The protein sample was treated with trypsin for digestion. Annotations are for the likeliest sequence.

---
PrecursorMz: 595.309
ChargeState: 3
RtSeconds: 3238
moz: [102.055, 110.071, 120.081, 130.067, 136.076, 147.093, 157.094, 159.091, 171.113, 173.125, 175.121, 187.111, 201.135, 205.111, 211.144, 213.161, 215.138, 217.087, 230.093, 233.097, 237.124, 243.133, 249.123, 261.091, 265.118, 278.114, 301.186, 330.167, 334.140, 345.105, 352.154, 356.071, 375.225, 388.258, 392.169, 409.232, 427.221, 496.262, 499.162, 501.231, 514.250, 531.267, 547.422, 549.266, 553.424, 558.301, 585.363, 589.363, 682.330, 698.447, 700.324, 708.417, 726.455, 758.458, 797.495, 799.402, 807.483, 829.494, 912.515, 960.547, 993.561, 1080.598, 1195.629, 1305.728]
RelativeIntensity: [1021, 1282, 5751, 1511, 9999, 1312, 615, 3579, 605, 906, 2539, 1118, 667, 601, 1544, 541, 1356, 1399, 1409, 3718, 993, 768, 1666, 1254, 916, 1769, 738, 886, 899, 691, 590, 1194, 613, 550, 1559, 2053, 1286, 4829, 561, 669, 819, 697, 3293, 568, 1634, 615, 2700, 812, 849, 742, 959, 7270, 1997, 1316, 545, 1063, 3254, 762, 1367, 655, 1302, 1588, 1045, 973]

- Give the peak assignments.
  175.121 = y1, 409.232 = y3, 496.262 = y4, 708.417 = y6, 807.483 = y7, 993.561 = y8, 1080.598 = y9, 1195.629 = y10, 278.114 = b2, 261.091 = b2-17, 211.144 = internal PL, 213.161 = internal VL, 215.138 = internal LT, 330.167 = internal LTD, 427.221 = internal PLTD, 514.250 = internal PLTDS, 110.071 = imm H, 136.076 = imm Y, 159.091 = imm W

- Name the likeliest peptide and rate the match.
  YNPLTDSWVLVSPHR - 99%

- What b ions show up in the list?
  b2.

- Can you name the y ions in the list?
  y1, y3, y4, y6, y7, y8, y9 and y10.